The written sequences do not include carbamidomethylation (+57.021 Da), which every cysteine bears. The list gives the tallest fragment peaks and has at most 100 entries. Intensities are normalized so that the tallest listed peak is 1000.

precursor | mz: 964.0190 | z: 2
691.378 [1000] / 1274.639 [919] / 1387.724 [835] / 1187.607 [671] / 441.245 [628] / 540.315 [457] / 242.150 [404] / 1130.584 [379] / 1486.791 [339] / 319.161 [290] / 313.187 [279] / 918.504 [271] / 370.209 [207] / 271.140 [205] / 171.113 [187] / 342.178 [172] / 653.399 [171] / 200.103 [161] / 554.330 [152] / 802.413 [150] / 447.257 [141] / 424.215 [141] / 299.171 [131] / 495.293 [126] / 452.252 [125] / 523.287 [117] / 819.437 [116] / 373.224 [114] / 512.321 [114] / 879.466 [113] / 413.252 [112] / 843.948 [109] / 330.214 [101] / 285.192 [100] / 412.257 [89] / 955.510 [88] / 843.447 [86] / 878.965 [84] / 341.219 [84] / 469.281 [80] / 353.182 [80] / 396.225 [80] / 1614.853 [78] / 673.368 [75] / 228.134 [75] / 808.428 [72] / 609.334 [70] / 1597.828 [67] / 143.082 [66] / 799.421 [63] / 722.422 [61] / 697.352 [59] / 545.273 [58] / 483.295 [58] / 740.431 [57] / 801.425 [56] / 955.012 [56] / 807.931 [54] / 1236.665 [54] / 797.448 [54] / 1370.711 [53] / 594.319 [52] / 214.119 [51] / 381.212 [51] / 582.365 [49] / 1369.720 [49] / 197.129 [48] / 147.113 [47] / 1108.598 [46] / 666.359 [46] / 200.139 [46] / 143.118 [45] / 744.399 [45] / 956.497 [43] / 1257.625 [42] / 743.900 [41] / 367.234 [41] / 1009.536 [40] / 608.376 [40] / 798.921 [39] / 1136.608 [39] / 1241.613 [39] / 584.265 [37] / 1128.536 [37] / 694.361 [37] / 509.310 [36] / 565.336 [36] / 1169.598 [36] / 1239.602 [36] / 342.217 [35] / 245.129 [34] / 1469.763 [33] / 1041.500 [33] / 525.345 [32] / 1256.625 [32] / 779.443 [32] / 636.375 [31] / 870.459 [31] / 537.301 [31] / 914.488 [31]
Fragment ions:
ion	m/z
y1 +K	147.11
y3 +GD	319.16
y4 +K	447.26
y5 +F	594.32
y6 +P	691.38
y7 +Q	819.44
y8 +V	918.50
y10 +PD	1130.58
y11 +G	1187.61
y12 +S	1274.64
y13 +L	1387.72
y13^2+	694.36
y14 +V	1486.79
y14^2+	743.90
y15 +Q	1614.85
y15^2+	807.93
y16^2+ +A	843.45
y17^2+ +A	878.97
y18^2+ +A	914.49
b2 +VA	171.11
b3 +A	242.15
b4 +A	313.19
b5 +Q	441.25
b6 +V	540.32
b7 +L	653.40
b8 +S	740.43
b9 +G	797.45
b11 +PD	1009.54
b12 +V	1108.60
b13 +Q	1236.67
y6-H2O	673.37
y7-H2O	801.43
y7-NH3	802.41
y11-H2O	1169.60
y12-H2O	1256.63
y13-H2O	1369.72
y14-NH3	1469.76
y15-NH3	1597.83
y15-H2O^2+	798.92
y15-NH3^2+	799.42
y17-NH3^2+	870.46
b5-NH3	424.22
b6-NH3	523.29
b7-NH3	636.38
b8-H2O	722.42
b9-H2O	779.44
a2	143.12
a4	285.19
a5	413.25
a6	512.32
p-H2O^2+	955.01
p-NH3^2+	955.51
int AA	143.08
int AQ	200.10
int QV-CO	200.14
int AAA	214.12
int QV	228.13
int PF	245.13
int AAQ	271.14
int AQV	299.17
int QVL	341.22
int AAAQ	342.18
int AAQV	370.21
int PFK	373.22
int AQVL	412.26
int PFKGD	545.27
int QVL iso1	342.22
y14^2+ iso1	744.40
y15^2+ iso1	808.43
y16^2+ iso1	843.95
y17^2+ iso1	879.47
y12-H2O iso1	1257.63
y13-H2O iso1	1370.71
Leading candidate: VAAAQVLSGPDVQPFKGDK (near certain)
Modified residues: none
Chemical formula: C86H139N23O27
Calculated monoisotopic mass: 1926.0211 Da
Mass error: +1.2 ppm
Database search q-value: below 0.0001
Organism: Photorhabdus laumondii
Order not fixed by the main ion series: P10-D11, G17-D18

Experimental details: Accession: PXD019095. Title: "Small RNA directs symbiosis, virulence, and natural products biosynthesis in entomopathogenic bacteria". The biological source of the sample is Photorhabdus laumondii. The peptides result from digestion with trypsin. Recorded on Q Exactive.